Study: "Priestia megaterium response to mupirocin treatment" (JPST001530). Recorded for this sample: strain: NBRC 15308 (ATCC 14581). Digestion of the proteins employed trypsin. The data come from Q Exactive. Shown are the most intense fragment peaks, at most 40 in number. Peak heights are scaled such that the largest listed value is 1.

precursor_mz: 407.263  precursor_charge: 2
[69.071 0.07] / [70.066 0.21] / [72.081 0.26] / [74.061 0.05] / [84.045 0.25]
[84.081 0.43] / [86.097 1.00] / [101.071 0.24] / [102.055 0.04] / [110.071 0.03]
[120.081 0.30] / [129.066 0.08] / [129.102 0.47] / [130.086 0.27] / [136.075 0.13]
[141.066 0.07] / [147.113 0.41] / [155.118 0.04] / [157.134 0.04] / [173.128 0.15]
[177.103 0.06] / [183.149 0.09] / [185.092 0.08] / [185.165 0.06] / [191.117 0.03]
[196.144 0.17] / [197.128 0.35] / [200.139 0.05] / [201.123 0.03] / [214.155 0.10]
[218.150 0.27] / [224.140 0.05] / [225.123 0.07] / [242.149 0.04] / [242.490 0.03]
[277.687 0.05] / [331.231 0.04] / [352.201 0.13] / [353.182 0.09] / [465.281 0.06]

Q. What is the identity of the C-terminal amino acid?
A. That is lysine (K).

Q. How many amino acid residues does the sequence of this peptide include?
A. Length: 7 residues.

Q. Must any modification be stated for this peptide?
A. No reportable modification.

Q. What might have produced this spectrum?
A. QLQLIAK
Reliability: fairly high

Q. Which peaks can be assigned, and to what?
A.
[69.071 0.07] n/a / [70.066 0.21] n/a / [72.081 0.26] n/a / [74.061 0.05] n/a / [84.045 0.25] imm Q-NH3
[84.081 0.43] imm K-NH3 / [86.097 1.00] imm L/I / [101.071 0.24] a_1 / [102.055 0.04] n/a / [110.071 0.03] n/a
[120.081 0.30] n/a / [129.066 0.08] n/a / [129.102 0.47] y_1-H2O / [130.086 0.27] y_1-NH3 / [136.075 0.13] n/a
[141.066 0.07] n/a / [147.113 0.41] y_1 / [155.118 0.04] n/a / [157.134 0.04] n/a / [173.128 0.15] n/a
[177.103 0.06] n/a / [183.149 0.09] n/a / [185.092 0.08] n/a / [185.165 0.06] n/a / [191.117 0.03] n/a
[196.144 0.17] n/a / [197.128 0.35] n/a / [200.139 0.05] y_2-H2O / [201.123 0.03] y_2-NH3 / [214.155 0.10] a_2
[218.150 0.27] y_2 / [224.140 0.05] b_2-H2O / [225.123 0.07] b_2-NH3 / [242.149 0.04] b_2 / [242.490 0.03] n/a
[277.687 0.05] n/a / [331.231 0.04] y_3 / [352.201 0.13] b_3-H2O / [353.182 0.09] b_3-NH3 / [465.281 0.06] b_4-H2O

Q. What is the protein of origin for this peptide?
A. Chaperone protein HtpG (htpG, A0A0B6ABB7), residues 349 to 355.